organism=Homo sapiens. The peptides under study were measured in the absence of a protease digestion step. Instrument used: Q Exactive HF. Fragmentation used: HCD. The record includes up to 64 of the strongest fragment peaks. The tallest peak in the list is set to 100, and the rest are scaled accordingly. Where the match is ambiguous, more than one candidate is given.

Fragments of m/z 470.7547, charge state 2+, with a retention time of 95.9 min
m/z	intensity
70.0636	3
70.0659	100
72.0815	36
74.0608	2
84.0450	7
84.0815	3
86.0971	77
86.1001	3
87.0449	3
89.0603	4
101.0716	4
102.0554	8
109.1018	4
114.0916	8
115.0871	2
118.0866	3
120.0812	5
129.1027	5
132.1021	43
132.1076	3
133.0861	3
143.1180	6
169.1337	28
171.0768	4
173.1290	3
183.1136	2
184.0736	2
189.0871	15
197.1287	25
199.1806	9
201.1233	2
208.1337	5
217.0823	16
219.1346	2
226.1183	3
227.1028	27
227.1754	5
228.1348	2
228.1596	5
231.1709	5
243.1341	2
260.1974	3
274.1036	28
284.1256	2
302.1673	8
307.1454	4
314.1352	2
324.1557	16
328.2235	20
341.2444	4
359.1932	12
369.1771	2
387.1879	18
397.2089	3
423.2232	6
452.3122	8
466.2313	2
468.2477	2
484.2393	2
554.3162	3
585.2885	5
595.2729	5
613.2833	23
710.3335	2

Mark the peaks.
imm. P	70.07
imm. V	72.08
imm. E-H2O	84.05
imm. L/I	86.10
imm. E	102.06
y_1-H2O	114.09
y_1	132.10
internal PV-CO	169.13
a_2	189.09
internal PV	197.13
b_2	217.08
internal PE	227.10
y_2	231.17
b_3	274.10
internal PEP	324.16
y_3	328.22
a_4	359.19
b_4-H2O	369.18
b_4	387.19
internal EGLP	397.21
internal PEPV	423.22
b_5-H2O	466.23
b_5	484.24
y_5	554.32
a_6	585.29
b_6-H2O	595.27
b_6	613.28
b_7	710.33

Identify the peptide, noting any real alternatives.
SEGLPEPVL (prob. 95%)

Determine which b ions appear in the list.
b2, b3, b4, b5, b6 and b7.

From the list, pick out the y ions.
y1, y2, y3 and y5.